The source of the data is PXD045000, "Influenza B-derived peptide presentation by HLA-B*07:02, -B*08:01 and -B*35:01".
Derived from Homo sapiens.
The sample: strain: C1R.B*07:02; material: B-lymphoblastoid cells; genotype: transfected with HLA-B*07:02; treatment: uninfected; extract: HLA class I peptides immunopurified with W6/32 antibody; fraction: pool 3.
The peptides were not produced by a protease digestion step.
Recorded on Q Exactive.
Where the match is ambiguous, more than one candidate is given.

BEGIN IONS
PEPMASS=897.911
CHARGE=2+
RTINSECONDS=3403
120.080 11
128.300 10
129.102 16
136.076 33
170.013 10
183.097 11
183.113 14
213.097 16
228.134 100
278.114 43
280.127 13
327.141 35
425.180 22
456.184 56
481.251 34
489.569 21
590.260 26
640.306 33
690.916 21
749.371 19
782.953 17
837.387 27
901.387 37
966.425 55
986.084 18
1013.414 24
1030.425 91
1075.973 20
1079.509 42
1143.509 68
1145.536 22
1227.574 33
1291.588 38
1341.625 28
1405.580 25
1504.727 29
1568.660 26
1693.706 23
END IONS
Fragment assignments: 213.097: y2, 327.141: y3, 456.184: y4, 640.306: y6, 901.387: y8, 1030.425: y9, 1143.509: y10, 228.134: b2, 837.387: y8-CH4SO, 966.425: y9-CH4SO, 1079.509: y10-CH4SO, 278.114: NY internal, 425.180: YNF internal, 120.080: imm(F), 136.076: imm(Y)
Call: LNYNFLENM[Oxidation]ALENHG, probability 0.99
Chemical formula: C78H115N21O26S
Calculated monoisotopic mass: 1793.8043 Da
Share of listed intensity explained: 57%
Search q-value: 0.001
Protein: Inter-alpha-trypsin inhibitor heavy chain H3 (ITIH3, Q06033)
Protein positions: 431-445
Protein's organism: Homo sapiens
Observed mass: 1793.807 Da